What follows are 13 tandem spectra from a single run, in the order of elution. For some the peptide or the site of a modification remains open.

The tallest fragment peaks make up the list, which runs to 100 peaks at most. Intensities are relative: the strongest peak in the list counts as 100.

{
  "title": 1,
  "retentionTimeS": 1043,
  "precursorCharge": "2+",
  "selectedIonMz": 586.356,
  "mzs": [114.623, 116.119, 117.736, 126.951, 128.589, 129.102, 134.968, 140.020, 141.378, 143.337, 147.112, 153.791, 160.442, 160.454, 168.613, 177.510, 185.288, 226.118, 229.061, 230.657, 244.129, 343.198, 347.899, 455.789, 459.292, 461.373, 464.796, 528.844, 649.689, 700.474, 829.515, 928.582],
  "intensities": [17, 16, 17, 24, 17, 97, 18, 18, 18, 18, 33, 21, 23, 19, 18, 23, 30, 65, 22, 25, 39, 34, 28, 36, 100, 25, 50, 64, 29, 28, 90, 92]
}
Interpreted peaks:
m/z 459.29: y4
m/z 129.10: y1-18
m/z 928.58: y8
m/z 829.52: y7
m/z 226.12: b2-18
m/z 528.84: y9^2+
m/z 464.80: y8^2+
m/z 244.13: b2
m/z 455.79: y8-18^2+
m/z 343.20: b3
m/z 147.11: y1
m/z 700.47: y6
Top hit: DKVEIKPSKK (confident, 99%)
PTMs: none
Matched intensity: 63%
From protein: GLPGLI family protein (Fjoh_1484, A5FJV4)
Measured neutral mass: 1170.697 Da

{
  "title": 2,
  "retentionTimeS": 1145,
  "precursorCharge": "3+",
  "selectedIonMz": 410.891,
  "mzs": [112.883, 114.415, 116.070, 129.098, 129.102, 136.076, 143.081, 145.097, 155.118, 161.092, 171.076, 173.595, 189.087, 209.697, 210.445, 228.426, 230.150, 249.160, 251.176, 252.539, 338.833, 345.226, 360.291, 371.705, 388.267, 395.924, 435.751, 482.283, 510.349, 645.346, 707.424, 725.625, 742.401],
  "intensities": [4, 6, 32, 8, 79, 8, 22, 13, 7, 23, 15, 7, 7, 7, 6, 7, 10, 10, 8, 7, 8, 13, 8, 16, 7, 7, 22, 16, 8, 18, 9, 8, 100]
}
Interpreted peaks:
m/z 742.40: y6
m/z 161.09: a2
m/z 435.75: y7^2+
m/z 645.35: y5
m/z 371.71: y6^2+
m/z 482.28: y4
m/z 171.08: b2-18
m/z 345.23: y3
m/z 230.15: TK internal
m/z 136.08: Imm-Y
m/z 189.09: b2
Top hit: STATKPYHIGR (confident, 99%)
PTMs: none
Matched intensity: 47%
From protein: Transcriptional regulator, XRE family (Fjoh_1284, A5FKF6)
Measured neutral mass: 1229.651 Da

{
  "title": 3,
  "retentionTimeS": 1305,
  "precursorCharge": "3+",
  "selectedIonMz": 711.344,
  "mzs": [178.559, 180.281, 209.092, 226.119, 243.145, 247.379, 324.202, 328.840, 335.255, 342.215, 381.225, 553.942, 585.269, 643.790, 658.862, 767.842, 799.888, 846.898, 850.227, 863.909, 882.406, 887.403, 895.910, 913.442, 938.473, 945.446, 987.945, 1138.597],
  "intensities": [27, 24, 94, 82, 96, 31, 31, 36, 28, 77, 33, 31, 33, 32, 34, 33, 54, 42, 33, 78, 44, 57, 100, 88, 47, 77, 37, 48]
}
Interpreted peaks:
m/z 895.91: y16^2+
m/z 243.15: b2
m/z 913.44: y17-64^2+
m/z 226.12: b2-17
m/z 863.91: y16-64^2+
m/z 342.22: b3
m/z 945.45: y17^2+
m/z 887.40: y16-17^2+
m/z 1138.60: y10
m/z 938.47: y8
m/z 381.23: y3
m/z 324.20: b3-18
Top hit: NKVEGGDFM[+15.9949]SITGERNPHK (probable, 90%)
PTMs: oxidation on M9
Matched intensity: 57%
From protein: Uncharacterized protein (Fjoh_2059, A5FI83)
Measured neutral mass: 2131.010 Da

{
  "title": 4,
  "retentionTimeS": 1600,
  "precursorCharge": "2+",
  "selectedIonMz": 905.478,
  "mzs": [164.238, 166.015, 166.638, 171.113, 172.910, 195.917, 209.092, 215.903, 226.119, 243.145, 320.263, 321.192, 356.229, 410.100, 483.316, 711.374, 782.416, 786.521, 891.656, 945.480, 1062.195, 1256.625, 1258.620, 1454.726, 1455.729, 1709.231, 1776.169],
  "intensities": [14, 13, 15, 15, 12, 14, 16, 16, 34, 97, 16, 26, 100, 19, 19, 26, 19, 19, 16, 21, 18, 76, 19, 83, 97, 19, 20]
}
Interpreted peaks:
m/z 356.23: b3
m/z 243.15: b2
m/z 1455.73: y13 isotope
m/z 1454.73: y13
m/z 1256.63: y11
m/z 226.12: b2-17
m/z 711.37: y6
m/z 945.48: y8
m/z 782.42: y7
Top hit: NKLPTPDVYANAHELK (probable, 90%)
PTMs: none
Matched intensity: 64%
From protein: 7-carboxy-7-deazaguanine synthase (queE, A5FMQ1)
Measured neutral mass: 1808.941 Da

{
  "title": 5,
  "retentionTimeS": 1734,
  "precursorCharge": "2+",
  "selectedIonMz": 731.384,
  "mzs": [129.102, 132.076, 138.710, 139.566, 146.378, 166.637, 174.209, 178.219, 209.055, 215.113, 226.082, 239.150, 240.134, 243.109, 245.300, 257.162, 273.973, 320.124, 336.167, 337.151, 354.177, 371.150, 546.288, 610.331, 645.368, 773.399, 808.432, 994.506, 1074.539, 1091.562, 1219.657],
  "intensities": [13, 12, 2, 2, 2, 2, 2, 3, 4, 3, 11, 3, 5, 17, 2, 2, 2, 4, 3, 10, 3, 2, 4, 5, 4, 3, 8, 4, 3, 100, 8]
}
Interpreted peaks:
m/z 1091.56: y9
m/z 243.11: b2
m/z 226.08: b2-17
m/z 808.43: y7
m/z 1219.66: y10
m/z 610.33: y10^2+
m/z 994.51: y8
m/z 546.29: y9^2+
m/z 645.37: y6
m/z 773.40: PWYVNI internal
m/z 1074.54: y9-17
m/z 354.18: b3-17
m/z 215.11: a2
m/z 257.16: QK internal
Top hit: NQKPWYVNIGSR (probable, 90%)
PTMs: none
Matched intensity: 71%
From protein: Uncharacterized protein (Fjoh_2059, A5FI83)
Measured neutral mass: 1460.753 Da

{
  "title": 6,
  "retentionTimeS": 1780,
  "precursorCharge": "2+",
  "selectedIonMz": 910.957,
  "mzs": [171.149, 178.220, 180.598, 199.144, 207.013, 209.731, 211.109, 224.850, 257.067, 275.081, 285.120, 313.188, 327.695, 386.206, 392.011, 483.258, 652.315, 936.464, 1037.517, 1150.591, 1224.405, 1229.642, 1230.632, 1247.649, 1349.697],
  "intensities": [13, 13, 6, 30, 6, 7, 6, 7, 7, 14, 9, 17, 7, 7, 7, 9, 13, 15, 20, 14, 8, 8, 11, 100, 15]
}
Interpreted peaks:
m/z 1247.65: y12
m/z 199.14: b2
m/z 1037.52: y10
m/z 313.19: b3
m/z 936.46: y9
m/z 1150.59: y11
m/z 275.08: NC[+57.0215] internal
m/z 171.15: a2
m/z 652.32: y6
m/z 1230.63: y12-17
m/z 483.26: PLTGN internal
m/z 1229.64: y12-18
m/z 386.21: LTGN internal
Top hit: VVNC[+57.0215]TPLTGNITSTTDK (probable, 90%)
PTMs: carbamidomethylation on C4
Matched intensity: 74%
From protein: PKD domain containing protein (Fjoh_0604, A5FMD4)
Measured neutral mass: 1819.899 Da

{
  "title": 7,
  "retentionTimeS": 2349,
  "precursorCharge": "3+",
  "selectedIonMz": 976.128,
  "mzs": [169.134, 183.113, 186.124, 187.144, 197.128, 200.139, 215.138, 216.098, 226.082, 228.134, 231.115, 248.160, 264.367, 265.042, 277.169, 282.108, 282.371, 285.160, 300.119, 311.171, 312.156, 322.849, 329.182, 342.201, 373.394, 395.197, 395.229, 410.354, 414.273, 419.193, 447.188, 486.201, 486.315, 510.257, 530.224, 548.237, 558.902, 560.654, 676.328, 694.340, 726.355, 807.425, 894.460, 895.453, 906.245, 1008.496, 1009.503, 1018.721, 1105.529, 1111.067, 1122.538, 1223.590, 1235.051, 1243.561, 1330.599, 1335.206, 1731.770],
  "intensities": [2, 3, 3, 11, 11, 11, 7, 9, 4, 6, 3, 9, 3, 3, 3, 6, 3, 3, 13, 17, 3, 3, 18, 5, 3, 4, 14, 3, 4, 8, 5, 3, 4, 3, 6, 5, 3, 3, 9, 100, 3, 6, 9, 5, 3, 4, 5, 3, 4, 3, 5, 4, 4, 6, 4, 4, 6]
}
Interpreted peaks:
m/z 694.34: y6
m/z 329.18: b3
m/z 311.17: b3-18
m/z 395.23: y3
m/z 300.12: PSD internal
m/z 197.13: b2-18
m/z 200.14: NL-28 internal
m/z 187.14: a2
m/z 248.16: y2
m/z 216.10: TN internal
m/z 676.33: y6-18
m/z 894.46: y8
m/z 215.14: b2
m/z 282.11: PSD-18 internal
m/z 228.13: NL internal
m/z 807.43: y7
m/z 1731.77: y15
m/z 548.24: PSDFT internal
m/z 1122.54: y10
m/z 447.19: PSDF internal
m/z 1009.50: y9 isotope
m/z 1008.50: y9
m/z 1223.59: y11
m/z 1105.53: y10-17
m/z 510.26: y4
m/z 312.16: b3-17
Top hit: LTNLTELC[+57.0215]LHSC[+57.0215]NFTNNSIPSDFTK (confident, 99%)
PTMs: carbamidomethylation on C8 and carbamidomethylation on C12
Matched intensity: 72%
From protein: PKD domain containing protein (Fjoh_0604, A5FMD4)
Measured neutral mass: 2925.362 Da

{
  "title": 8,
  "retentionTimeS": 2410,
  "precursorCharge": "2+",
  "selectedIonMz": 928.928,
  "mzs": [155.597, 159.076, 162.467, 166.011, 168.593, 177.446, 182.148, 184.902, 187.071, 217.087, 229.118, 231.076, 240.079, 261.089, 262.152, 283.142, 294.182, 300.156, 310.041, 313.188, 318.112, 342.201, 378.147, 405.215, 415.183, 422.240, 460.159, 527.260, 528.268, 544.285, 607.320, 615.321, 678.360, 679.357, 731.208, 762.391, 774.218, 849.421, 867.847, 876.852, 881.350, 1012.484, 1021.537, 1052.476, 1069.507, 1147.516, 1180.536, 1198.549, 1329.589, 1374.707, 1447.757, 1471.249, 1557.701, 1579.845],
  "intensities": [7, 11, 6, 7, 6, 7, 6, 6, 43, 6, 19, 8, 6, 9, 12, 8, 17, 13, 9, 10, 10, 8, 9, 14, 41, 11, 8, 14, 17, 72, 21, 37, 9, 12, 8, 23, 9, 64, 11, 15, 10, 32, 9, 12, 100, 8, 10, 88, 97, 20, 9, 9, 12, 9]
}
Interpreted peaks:
m/z 1069.51: y10
m/z 1329.59: y12
m/z 1198.55: y11
m/z 544.29: y5
m/z 849.42: y8
m/z 187.07: b2
m/z 415.18: b4
m/z 615.32: y6
m/z 1012.48: y9
m/z 762.39: y7
m/z 229.12: ID internal
m/z 528.27: b5
m/z 527.26: y5-17
m/z 300.16: b3
m/z 1557.70: y14
m/z 262.15: y2
m/z 1052.48: y10-17
m/z 159.08: a2
m/z 318.11: MEG internal
m/z 1180.54: y11-18
m/z 261.09: ME internal
m/z 283.14: APN internal
m/z 342.20: IDI internal
Top hit: GEIDIMEGYSFAPNASR (confident, 99%)
PTMs: none
Matched intensity: 71%
From protein: Candidate beta-glycosidase Glycoside hydrolase family 16 (Fjoh_3867, A5FD36)
Measured neutral mass: 1855.841 Da

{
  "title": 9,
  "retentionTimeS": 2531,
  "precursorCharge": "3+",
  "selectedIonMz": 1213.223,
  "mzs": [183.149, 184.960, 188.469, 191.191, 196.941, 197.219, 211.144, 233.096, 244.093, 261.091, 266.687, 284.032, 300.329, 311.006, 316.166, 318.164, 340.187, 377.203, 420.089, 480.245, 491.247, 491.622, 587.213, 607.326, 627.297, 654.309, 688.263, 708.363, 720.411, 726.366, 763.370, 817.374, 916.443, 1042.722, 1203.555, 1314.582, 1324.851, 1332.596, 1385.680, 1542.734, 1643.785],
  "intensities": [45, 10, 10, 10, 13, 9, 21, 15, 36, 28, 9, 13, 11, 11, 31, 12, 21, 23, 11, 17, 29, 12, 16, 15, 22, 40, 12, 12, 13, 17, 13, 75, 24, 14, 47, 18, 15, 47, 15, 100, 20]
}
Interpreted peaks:
m/z 1542.73: y13
m/z 817.37: y6
m/z 1203.56: y10
m/z 1332.60: y11
m/z 183.15: PI-28 internal
m/z 654.31: y5
m/z 244.09: EN internal
m/z 316.17: PFA internal
m/z 491.25: y4
m/z 261.09: b2
m/z 916.44: y7
m/z 377.20: y3
m/z 627.30: PIEGTE internal
m/z 211.14: PI internal
m/z 340.19: PIE internal
m/z 1643.79: y14
m/z 1314.58: y11-18
m/z 587.21: b5-18
m/z 233.10: a2
m/z 688.26: b6-18
Top hit: MEENTTYKPFAYLDQYTPIEGTEVYYNTEK (probable, 90%)
PTMs: none
Matched intensity: 72%
From protein: DUF5977 domain-containing protein (Fjoh_2055, A5FI79)
Measured neutral mass: 3636.647 Da

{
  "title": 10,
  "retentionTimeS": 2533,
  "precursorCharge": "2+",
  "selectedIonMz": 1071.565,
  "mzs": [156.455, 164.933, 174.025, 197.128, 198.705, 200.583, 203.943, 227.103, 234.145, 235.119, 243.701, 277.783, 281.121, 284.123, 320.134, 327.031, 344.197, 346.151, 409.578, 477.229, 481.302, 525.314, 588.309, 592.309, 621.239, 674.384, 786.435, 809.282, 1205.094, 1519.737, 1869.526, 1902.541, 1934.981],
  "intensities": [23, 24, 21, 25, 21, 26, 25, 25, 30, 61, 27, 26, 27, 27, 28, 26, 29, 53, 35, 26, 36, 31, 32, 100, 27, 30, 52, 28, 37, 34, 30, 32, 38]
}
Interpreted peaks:
m/z 235.12: b2
m/z 346.15: b3-18
m/z 786.44: y7
m/z 234.15: y2
m/z 344.20: y3-18
m/z 477.23: y4
Top hit: HPELLNAYIAFSPVIDQSK (possible, 60%)
Measured neutral mass: 2141.115 Da

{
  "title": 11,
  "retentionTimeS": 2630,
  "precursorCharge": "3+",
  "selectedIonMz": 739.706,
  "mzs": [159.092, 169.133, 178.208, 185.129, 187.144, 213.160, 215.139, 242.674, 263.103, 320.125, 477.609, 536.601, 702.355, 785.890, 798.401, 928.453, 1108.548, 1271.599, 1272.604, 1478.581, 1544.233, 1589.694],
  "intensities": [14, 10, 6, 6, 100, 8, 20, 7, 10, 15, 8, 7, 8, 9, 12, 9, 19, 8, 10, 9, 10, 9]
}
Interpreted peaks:
m/z 187.14: a2
m/z 215.14: b2
m/z 1108.55: y9
m/z 320.13: FDG internal
m/z 159.09: Imm-W
m/z 1272.60: y10 isotope
m/z 263.10: FD internal
m/z 928.45: y15^2+
m/z 785.89: y12^2+
m/z 1271.60: y10
m/z 702.36: y6
Top hit: TLFDGLWLYYKDNVNNNK (probable, 90%)
PTMs: none
Matched intensity: 71%
From protein: cellulase (Fjoh_1022, A5FL64)
Measured neutral mass: 2216.096 Da

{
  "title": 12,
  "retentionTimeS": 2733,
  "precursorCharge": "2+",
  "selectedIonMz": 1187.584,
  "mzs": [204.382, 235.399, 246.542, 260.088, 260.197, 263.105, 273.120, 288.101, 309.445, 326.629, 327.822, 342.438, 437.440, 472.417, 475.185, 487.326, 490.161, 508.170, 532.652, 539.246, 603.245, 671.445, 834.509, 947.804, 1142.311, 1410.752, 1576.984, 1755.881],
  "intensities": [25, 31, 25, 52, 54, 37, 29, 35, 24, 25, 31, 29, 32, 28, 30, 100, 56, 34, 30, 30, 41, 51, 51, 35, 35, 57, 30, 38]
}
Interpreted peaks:
m/z 487.33: y4
m/z 1410.75: y12
m/z 490.16: b5-18
m/z 260.20: y2
m/z 260.09: b3
m/z 671.45: y6
m/z 834.51: y7
m/z 603.25: b6-18
m/z 508.17: b5
m/z 273.12: GNT internal
Top hit: SDGM[+15.9949]TIGNTANTDFVYAINIIK (probable, 90%)
PTMs: oxidation on M4
Matched intensity: 49%
From protein: Hypothetical lipoprotein (Fjoh_0764, A5FLX3)
Measured neutral mass: 2373.153 Da

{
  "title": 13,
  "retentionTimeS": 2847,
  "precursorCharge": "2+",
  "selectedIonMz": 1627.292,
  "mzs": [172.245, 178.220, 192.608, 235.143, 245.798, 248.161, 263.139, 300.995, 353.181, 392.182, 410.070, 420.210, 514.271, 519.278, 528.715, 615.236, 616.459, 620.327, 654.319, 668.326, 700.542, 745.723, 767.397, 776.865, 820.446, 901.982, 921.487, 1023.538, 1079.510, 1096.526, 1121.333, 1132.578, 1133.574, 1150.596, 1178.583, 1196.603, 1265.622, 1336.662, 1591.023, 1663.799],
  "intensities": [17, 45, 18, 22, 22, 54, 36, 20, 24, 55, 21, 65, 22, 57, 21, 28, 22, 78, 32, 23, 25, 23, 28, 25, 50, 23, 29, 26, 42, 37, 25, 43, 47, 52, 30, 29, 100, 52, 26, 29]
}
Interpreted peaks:
m/z 1265.62: y12
m/z 620.33: y6
m/z 420.21: y4
m/z 519.28: y5
m/z 392.18: LYD internal
m/z 248.16: y2
m/z 1150.60: y11
m/z 1336.66: y13
m/z 820.45: y8
m/z 1133.57: y11-17
m/z 1132.58: y11-18
m/z 1096.53: b9
m/z 263.14: b2
m/z 654.32: b5
m/z 1178.58: b10-17
m/z 921.49: y9
m/z 767.40: b6
m/z 235.14: a2
Top hit: VYLYDLTNNVPLADYYADQTTSLTVGDTK (probable, 90%)
PTMs: none
Matched intensity: 61%
From protein: Hypothetical lipoprotein (Fjoh_0823, A5FLQ8)
Measured neutral mass: 3252.569 Da

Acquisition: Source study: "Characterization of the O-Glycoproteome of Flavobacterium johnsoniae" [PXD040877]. The biological material was derived from Flavobacterium johnsoniae UW101. Conditions of this sample: strain: UW101; extract: SDS-PAGE gel bands, trypsin digest. The protease used was trypsin. Data were collected on Orbitrap Fusion Lumos.